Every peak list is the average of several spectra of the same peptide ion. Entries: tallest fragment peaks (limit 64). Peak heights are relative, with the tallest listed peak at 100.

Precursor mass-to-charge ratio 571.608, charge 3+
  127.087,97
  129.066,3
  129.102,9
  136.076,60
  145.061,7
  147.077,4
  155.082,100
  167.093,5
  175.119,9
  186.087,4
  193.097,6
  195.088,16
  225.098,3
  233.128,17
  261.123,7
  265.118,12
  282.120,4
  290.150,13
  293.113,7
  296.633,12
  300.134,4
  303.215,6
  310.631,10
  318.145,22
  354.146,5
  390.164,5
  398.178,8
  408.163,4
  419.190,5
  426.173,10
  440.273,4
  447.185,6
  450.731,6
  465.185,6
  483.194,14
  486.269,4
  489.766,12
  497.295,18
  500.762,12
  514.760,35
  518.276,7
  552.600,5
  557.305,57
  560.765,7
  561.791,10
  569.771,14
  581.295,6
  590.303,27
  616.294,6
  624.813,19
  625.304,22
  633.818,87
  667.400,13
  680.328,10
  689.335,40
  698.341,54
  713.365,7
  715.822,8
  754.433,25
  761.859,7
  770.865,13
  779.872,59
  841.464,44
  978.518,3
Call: GPYESGSGHSSGLGHRK
Conf.: very strong
Backbone bonds with an ion: 14 of 16 | Residues the ladder does not order: G12-L13, R16-K17
Fragment ions: 127.09 a2+, 129.10 y1-H2O+, 136.08 immonium Y, 145.06 internal SG, 155.08 b2+, 167.09 internal GH-CO, 195.09 internal GH, 225.10 internal HS, 233.13 internal PY-CO, 261.12 internal PY, 265.12 internal YE-CO, 282.12 internal SGH, 290.15 a3+, 293.11 internal YE, 300.13 b3-H2O+, 303.22 y2+, 318.15 b3+, 390.16 internal PYE, 419.19 a4+, 440.27 y3+, 447.19 b4+, 489.77 y9++, 497.30 y4+, 518.28 y10++, 552.60 y16+++, 561.79 y11++, 581.30 y12-H2O++, 590.30 y12++, 624.81 y13-H2O++, 625.30 y13-NH3++, 633.82 y13++, 667.40 y6+, 689.34 y14-H2O++, 698.34 y14++, 754.43 y7+, 770.87 y15-H2O++, 779.87 y15++, 841.46 y8+, 978.52 y9+

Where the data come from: The specimen is from Homo sapiens. The fragments were produced by HCD.